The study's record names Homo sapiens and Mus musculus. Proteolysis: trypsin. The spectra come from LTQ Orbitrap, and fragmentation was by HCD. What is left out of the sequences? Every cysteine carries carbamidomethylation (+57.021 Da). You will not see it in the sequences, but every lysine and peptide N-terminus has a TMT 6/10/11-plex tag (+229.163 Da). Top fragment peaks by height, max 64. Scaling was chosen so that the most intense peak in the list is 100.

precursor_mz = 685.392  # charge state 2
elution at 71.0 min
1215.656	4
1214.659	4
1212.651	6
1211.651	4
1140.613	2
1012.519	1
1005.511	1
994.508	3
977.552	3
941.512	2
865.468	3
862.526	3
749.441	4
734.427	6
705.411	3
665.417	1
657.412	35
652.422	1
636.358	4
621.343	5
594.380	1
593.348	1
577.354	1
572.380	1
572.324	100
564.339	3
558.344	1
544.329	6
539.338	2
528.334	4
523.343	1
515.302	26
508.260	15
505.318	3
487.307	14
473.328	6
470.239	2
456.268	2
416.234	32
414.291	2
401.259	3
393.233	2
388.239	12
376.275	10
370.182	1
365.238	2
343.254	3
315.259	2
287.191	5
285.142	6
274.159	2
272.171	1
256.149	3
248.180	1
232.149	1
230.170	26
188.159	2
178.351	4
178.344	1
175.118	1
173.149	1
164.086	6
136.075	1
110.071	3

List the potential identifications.
* YDILMEK (very strong, 99%)

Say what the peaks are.
- 376.275: y1
- 505.318: y2
- 636.358: y3
- 749.441: y4
- 862.526: y5
- 977.552: y6
- 393.233: b1
- 508.260: b2
- 621.343: b3
- 734.427: b4
- 865.468: b5
- 994.508: b6
- 487.307: y2-18
- 365.238: a1
- 593.348: a3
- 136.075: imm. Y
- 230.170: tag ion